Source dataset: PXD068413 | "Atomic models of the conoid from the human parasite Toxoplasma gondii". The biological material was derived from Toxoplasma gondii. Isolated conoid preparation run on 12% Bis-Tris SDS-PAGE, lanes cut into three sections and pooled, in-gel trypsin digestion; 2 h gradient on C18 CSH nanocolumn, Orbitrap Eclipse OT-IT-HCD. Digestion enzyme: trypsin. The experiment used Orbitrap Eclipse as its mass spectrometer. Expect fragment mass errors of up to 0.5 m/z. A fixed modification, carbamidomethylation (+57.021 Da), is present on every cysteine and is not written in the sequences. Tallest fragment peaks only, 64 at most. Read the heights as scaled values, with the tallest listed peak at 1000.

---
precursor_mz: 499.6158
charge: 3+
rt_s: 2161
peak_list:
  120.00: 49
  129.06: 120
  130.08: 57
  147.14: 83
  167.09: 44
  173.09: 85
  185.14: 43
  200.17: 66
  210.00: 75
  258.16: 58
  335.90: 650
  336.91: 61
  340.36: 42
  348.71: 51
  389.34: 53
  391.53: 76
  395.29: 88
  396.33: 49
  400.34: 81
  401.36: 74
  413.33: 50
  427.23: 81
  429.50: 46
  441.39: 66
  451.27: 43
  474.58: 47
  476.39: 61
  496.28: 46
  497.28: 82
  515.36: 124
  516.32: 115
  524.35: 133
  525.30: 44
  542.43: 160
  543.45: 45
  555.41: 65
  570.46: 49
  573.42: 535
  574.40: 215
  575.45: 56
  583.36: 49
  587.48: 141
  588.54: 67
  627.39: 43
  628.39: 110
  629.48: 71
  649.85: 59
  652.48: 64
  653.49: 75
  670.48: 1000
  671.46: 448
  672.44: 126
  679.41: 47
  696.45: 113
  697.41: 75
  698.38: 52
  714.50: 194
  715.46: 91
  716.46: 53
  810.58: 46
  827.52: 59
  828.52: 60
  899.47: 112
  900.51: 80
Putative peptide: AQKLEGSLPPSLEK [confident, 99%]
Molecular formula: C66H113N17O22 | Calculated mass: 1495.8246 Da | Mass error: +0.6 ppm | Share of listed intensity explained: 57% | Organism: Toxoplasma gondii | Precursor neutral mass: 1495.826 Da
Labelled peaks: 670.48 is y6; 335.90 is y6^2; 573.42 is y5; 671.46 is y6 M+1; 574.40 is y5 M+1; 714.50 is b7; 542.43 is a5; 129.06 is y1-18; 696.45 is b7-18; 715.46 is b7 M+1; 147.14 is y1; 200.17 is b2; 441.39 is b4; 652.48 is y6-18; 476.39 is y4; 827.52 is b8; 389.34 is y3; 570.46 is b5; 627.39 is b6